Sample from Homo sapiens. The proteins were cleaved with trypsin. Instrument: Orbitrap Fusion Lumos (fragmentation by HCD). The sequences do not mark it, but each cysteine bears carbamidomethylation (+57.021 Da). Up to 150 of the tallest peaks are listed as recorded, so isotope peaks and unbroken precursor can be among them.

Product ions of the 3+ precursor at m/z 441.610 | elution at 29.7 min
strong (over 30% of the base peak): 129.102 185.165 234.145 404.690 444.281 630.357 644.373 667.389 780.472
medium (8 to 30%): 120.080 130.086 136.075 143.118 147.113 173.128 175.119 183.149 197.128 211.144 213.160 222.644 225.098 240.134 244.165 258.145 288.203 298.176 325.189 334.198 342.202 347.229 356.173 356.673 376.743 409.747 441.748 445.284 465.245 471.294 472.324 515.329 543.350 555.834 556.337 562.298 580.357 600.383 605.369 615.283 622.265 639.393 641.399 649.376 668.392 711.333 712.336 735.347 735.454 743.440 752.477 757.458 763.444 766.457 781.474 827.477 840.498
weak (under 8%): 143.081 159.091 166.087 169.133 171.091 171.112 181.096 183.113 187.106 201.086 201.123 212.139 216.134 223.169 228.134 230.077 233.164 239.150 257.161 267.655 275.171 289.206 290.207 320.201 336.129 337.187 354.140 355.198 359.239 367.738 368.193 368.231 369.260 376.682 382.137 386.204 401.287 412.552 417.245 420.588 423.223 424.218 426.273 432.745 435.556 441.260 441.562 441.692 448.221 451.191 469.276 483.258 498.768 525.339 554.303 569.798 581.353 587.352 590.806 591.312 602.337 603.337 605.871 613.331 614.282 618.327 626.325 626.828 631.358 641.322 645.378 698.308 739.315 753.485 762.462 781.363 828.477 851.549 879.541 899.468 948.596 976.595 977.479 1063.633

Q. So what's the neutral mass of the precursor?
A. 1321.808 Da, found by subtracting 1.00728 from the m/z and multiplying the difference by 3.

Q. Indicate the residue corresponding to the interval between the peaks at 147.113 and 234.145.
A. With a residue mass of 87.032, serine (S) matches the gap of 87.032.

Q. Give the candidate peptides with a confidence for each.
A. LVRPNSIVPLSK
Confidence in the match: 99%
Not ruled out: n/a

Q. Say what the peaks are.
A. y4 at 444.28 | b6 at 667.39 | b7 at 780.47 | y2 at 234.15 | a2 at 185.17 | y1-H2O at 129.10 | b2 at 213.16 | y5 at 543.35 | b6-H2O at 649.38 | a7 at 752.48 | a6 at 639.39 | y11++ at 605.37 | y10++ at 555.83 | b5 at 580.36 | y1 at 147.11 | b6 isotope at 668.39 | y4 isotope at 445.28 | y3 at 347.23 | b6++ at 334.20 | y1-NH3 at 130.09 | b7 isotope at 781.47 | y10++ isotope at 556.34 | int(PLS) at 298.18 | y4++ at 222.64 | b7-NH3 at 763.44 | b6-H2O++ at 325.19 | y2-H2O at 216.13 | y11++ isotope at 605.87 | b3 at 369.26 | b8 at 879.54 | b9 at 976.60 | a7 isotope at 753.49 | y5-H2O at 525.34 | a8 at 851.55 | a9 at 948.60 | b7-H2O at 762.46 | y4-H2O at 426.27 | y9-NH3++ at 469.28